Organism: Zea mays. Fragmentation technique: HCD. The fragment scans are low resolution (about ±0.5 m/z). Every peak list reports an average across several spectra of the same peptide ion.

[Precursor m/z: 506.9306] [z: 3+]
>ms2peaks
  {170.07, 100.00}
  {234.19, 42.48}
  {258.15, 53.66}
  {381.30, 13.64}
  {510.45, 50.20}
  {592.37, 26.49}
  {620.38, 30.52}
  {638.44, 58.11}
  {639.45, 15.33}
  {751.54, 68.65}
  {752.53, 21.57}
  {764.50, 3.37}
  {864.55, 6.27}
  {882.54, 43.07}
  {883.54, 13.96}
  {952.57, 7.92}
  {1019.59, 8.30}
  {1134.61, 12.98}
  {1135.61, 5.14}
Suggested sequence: WVVDHMLSLGFSK (high, 99%)
Calculated monoisotopic mass: 1517.7701 Da
Matched intensity: 71%
Bond coverage: 7 of 12
Annotation:
  234.19 y2
  381.30 y3
  638.44 y6
  751.54 y7
  882.54 y8
  1019.59 y9
  510.45 y9^2+
  1134.61 y10
  864.55 y8-H2O
  258.15 a2
  639.45 y6 iso1
  752.53 y7 iso1
  883.54 y8 iso1
  1135.61 y10 iso1